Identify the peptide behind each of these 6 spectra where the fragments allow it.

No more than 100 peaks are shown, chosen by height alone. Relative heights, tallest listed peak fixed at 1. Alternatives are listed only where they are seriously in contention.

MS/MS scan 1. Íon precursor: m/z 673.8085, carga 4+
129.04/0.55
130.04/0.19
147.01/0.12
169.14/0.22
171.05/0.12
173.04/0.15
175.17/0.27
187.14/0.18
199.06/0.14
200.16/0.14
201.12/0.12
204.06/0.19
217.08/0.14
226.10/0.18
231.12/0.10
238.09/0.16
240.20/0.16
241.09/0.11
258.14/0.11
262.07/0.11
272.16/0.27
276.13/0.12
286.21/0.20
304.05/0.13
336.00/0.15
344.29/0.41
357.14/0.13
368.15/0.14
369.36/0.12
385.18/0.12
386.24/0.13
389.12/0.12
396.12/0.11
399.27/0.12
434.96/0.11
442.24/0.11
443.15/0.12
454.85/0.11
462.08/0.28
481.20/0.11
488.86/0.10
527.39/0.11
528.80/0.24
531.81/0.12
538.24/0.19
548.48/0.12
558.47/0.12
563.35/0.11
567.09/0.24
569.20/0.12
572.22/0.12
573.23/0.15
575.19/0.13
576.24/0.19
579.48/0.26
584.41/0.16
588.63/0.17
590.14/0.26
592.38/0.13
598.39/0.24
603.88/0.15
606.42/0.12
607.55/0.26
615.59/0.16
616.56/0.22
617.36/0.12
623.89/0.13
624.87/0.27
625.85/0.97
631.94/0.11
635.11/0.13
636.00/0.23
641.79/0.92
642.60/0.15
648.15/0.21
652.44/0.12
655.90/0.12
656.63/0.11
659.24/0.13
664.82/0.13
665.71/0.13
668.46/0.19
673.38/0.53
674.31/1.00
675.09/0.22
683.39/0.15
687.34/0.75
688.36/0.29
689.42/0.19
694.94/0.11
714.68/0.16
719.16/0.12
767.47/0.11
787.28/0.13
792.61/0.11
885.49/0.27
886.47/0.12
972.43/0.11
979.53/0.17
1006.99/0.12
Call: AKPAAQS[Phospho]EEETATSPAASPTPQSAER [0.55] or AKPAAQSEEETATS[Phospho]PAASPTPQSAER [0.20] or AKPAAQSEEET[Phospho]ATSPAASPTPQSAER [0.20]
Assigned peaks, assuming the first: 175.17 y1, 200.16 b2, 304.05 y2, 344.29 y6²⁺, 368.15 b4, 462.08 y4, 590.14 y5, 598.39 b12-H3PO4²⁺, 687.34 y6, 688.36 y6 M+1, 885.49 y8, 886.47 y8 M+1, 972.43 y9

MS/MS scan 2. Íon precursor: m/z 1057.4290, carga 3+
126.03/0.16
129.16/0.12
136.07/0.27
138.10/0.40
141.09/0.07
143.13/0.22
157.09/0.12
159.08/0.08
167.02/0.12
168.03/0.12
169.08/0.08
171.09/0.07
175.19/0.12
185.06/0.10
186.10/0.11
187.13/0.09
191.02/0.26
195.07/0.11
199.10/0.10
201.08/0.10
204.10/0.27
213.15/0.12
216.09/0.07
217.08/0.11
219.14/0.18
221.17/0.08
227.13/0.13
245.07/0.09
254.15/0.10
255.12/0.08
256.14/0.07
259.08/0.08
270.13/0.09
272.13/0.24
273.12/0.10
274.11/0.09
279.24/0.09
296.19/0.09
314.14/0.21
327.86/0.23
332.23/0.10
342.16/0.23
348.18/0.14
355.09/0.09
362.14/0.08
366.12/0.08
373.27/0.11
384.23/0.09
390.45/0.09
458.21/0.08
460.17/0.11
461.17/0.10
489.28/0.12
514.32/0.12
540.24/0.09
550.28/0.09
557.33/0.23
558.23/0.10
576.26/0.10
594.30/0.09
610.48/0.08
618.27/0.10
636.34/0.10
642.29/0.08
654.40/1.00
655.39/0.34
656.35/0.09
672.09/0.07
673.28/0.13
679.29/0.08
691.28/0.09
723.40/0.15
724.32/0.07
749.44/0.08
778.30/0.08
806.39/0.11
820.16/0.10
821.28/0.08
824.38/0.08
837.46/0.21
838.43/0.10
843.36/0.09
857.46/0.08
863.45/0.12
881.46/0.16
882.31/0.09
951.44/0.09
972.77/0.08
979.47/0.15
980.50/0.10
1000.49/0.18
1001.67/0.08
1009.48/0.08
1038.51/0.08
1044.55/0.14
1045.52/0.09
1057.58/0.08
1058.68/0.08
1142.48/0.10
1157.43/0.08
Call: SMESDPEDFSDETNTETLYGTS[Phospho]PPSTPR [0.98]
Molecular formula: C128H193N32O58PS | Monoisotopic mass: 3169.2595 Da | Share of listed intensity explained: 37% | Backbone bonds with an ion: 13 of 27
Assigned peaks: 136.07 immonium Y, 175.19 y1, 201.08 b2-H2O, 219.14 b2, 272.13 y2, 279.24 y5²⁺, 327.86 y6²⁺, 348.18 b3, 362.14 y7-H3PO4²⁺, 373.27 y3, 460.17 y4, 550.28 b5, 557.33 y5, 558.23 y5 M+1, 654.40 y6, 655.39 y6 M+1, 723.40 y7-H3PO4, 724.32 y7-H3PO4 M+1, 824.38 y8-H3PO4, 843.36 b15²⁺, 881.46 y9-H3PO4, 882.31 y9-H3PO4 M+1, 979.47 y9, 980.50 y9 M+1, 1038.51 b9, 1044.55 y10-H3PO4, 1045.52 y10-H3PO4 M+1, 1142.48 y10

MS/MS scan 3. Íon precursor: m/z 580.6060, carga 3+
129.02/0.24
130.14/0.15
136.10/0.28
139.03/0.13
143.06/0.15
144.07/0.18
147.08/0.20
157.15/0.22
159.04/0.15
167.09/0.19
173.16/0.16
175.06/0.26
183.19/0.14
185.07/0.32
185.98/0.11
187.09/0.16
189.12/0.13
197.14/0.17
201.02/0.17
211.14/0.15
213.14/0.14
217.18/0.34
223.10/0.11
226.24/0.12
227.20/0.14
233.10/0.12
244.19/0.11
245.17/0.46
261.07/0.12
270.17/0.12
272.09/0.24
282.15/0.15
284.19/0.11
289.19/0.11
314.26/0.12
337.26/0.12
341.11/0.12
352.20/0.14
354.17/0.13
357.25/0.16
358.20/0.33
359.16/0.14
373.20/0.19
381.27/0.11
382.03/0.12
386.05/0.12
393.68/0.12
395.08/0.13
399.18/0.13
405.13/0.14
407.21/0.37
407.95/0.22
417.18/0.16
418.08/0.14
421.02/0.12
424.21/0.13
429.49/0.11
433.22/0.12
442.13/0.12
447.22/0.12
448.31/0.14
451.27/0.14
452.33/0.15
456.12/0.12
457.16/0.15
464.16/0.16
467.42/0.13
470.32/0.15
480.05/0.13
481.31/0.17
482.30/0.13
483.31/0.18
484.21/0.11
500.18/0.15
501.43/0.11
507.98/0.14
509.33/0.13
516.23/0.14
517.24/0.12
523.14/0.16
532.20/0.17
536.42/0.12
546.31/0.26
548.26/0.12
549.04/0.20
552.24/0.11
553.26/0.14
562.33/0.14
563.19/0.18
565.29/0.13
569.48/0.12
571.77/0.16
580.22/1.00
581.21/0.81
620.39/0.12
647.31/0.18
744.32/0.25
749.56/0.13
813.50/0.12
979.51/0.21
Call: STPFIVPSS[Phospho]PTEQGGR [0.95]
Molecular formula: C72H115N20O28P | Monoisotopic mass: 1738.7927 Da | Share of listed intensity explained: 12% | Backbone bonds with an ion: 9 of 15
Assigned peaks: 157.15 y1-H2O, 175.06 y1, 189.12 b2, 289.19 y3, 399.18 y4-H2O, 417.18 y4, 433.22 b4, 456.12 y8²⁺, 500.18 y9²⁺, 546.31 y5 or b5, 647.31 y6, 744.32 y7

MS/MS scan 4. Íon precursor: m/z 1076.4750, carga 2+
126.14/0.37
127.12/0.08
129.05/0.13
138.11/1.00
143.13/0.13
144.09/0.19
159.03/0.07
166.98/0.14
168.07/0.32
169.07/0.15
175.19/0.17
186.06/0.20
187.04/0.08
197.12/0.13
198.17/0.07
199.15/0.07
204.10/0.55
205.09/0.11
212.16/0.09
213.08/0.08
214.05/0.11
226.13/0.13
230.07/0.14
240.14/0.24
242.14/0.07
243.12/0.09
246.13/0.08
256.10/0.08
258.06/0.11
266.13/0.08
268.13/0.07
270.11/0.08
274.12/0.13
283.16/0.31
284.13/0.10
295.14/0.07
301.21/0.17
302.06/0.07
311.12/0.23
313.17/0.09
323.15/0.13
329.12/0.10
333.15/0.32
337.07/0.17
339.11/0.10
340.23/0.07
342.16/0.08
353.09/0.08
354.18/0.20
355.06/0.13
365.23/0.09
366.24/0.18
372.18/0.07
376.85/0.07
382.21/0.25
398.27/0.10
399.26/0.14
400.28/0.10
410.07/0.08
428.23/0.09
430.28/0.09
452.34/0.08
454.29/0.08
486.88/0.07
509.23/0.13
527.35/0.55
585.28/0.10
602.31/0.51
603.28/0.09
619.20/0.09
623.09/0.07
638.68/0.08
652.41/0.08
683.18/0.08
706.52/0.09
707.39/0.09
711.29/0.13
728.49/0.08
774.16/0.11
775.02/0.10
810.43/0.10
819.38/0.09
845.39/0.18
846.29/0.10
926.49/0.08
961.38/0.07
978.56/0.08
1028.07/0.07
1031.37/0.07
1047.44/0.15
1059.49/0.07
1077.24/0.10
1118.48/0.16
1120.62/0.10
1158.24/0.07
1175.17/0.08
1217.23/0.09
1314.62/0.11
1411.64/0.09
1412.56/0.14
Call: AAASVVSGPPVASDCAS[Phospho]PGDSAR [0.65] or AAASVVSGPPVAS[Phospho]DCASPGDSAR [0.30]
Assigned peaks, assuming the first: 143.13 b2, 175.19 y1, 186.06 a3, 214.05 b3, 246.13 y2, 283.16 b4-H2O, 301.21 b4, 333.15 y3, 372.18 a5, 382.21 b5-H2O, 585.28 y6-NH3, 602.31 y6, 603.28 y6 M+1, 819.38 b10-H2O, 845.39 y9-H3PO4, 846.29 y9-H3PO4 M+1, 1047.44 y11-H3PO4, 1118.48 y12-H3PO4, 1314.62 y14-H3PO4, 1411.64 y15-H3PO4, 1412.56 y14

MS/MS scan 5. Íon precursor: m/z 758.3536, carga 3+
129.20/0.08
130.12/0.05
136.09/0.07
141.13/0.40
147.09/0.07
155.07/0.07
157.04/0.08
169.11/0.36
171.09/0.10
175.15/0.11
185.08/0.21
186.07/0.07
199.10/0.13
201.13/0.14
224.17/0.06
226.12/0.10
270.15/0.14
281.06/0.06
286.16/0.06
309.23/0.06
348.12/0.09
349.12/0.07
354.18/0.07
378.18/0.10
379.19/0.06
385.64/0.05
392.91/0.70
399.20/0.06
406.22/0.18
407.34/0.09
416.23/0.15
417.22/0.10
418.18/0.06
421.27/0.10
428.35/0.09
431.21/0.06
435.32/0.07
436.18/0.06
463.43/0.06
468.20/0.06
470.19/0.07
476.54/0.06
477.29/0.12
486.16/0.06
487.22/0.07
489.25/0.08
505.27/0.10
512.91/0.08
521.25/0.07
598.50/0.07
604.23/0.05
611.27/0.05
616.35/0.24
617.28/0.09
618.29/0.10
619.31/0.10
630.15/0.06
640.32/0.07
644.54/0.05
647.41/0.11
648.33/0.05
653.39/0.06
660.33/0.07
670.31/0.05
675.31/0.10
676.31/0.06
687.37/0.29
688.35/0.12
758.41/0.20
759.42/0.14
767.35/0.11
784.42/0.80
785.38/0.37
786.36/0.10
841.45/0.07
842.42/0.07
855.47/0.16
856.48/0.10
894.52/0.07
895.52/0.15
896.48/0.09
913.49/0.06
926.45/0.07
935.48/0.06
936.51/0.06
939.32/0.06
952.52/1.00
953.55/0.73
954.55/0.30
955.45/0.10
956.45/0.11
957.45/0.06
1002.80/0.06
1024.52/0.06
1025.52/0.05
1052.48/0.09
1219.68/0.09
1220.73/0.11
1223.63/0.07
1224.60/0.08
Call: APTPGGGHPDS[Phospho]PGLPAPAGQQQR [0.95]
Molecular formula: C93H146N31O34P | Monoisotopic mass: 2272.0386 Da | Share of listed intensity explained: 52% | Backbone bonds with an ion: 11 of 22
Assigned peaks: 141.13 a2, 169.11 b2, 175.15 y1, 270.15 b3, 286.16 y2-NH3, 392.91 y7²⁺, 406.22 b5-H2O, 428.35 y8²⁺, 431.21 y3, 616.35 y5, 617.28 y5 M+1, 670.31 y6-NH3, 675.31 b8, 676.31 b8 M+1, 687.37 y6, 688.35 y6 M+1, 767.35 y7-NH3, 784.42 y7, 785.38 y7 M+1, 855.47 y8, 856.48 y8 M+1, 935.48 y9-NH3, 952.52 y9, 953.55 y9 M+1, 956.45 b11-H3PO4, 957.45 b11-H3PO4 M+1, 1219.68 y12, 1223.63 b14-H3PO4

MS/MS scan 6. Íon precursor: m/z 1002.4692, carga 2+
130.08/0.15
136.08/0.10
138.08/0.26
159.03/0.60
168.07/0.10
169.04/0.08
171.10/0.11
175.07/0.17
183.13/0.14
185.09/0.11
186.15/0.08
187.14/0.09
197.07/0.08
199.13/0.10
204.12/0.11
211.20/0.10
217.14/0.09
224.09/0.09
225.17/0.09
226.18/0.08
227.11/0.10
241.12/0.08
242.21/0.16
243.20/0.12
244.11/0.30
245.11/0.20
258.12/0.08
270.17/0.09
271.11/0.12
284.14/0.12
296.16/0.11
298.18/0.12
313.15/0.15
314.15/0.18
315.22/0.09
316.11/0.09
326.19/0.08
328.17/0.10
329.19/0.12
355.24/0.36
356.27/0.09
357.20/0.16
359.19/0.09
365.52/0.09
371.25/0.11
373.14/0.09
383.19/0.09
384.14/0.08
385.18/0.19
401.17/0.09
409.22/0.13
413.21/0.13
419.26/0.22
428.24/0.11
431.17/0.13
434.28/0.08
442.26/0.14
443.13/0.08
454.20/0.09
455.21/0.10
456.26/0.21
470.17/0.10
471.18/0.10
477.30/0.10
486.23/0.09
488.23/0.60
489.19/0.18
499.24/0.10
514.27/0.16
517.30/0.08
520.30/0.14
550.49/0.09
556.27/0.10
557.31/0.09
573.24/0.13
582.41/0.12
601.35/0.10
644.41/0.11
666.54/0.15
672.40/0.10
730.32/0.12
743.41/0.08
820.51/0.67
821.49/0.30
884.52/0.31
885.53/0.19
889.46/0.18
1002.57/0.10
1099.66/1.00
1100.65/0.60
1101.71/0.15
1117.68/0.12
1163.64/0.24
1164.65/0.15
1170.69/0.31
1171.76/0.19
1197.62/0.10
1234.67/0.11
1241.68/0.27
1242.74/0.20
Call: DEWGLAAPIS[Phospho]PGPLTPM[Oxidation]R [0.99]
Molecular formula: C86H135N22O29PS | Monoisotopic mass: 2002.9224 Da | Share of listed intensity explained: 24% | Backbone bonds with an ion: 11 of 17
Assigned peaks: 159.03 immonium W, 175.07 y1, 217.14 a2, 227.11 b2-H2O, 245.11 b2, 413.21 b3-H2O, 419.26 y3, 431.17 b3, 470.17 b4-H2O, 488.23 b4, 489.19 b4 M+1, 520.30 y4, 601.35 b5, 672.40 b6, 730.32 y6, 743.41 b7, 884.52 y8, 885.53 y8 M+1, 1163.64 y11-H3PO4, 1234.67 y12-H3PO4

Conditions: The sample was prepared from Mus musculus. The mass spectrometer used for acquisition was Orbitrap Fusion Lumos. Low-resolution MS/MS; allow 0.5 m/z on fragment masses.